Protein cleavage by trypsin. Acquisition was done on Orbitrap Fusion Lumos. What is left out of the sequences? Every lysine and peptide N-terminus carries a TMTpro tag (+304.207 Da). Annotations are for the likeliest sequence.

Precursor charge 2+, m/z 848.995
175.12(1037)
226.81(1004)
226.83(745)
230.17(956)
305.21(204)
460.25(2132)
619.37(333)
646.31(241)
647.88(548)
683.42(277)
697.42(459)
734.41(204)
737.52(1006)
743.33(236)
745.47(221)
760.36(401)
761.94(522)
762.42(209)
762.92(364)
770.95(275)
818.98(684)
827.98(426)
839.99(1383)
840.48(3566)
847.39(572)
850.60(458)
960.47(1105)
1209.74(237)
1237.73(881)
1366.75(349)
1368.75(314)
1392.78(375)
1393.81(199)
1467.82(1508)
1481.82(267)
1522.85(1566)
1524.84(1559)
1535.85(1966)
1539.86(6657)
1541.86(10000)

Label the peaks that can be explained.
y1 = 175.12 | y4 = 460.25 | y6 = 646.31 | y7 = 760.36 | y8 = 847.39 | y9 = 960.47 | b1 = 737.52 | b2 = 850.60 | b6 = 1237.73 | b6²⁺ = 619.37 | b7²⁺ = 647.88 | b8²⁺ = 697.42 | b9²⁺ = 761.94 | y7-NH3 = 743.33 | a6 = 1209.74 | parent-H2O²⁺ = 839.99 | parent-NH3²⁺ = 840.48 | tag ion = 305.21

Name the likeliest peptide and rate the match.
- KISNGEGVER (0.99)

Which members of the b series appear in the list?
b1, b2, b6, b7, b8 and b9.

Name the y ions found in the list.
y1, y4, y6, y7, y8 and y9.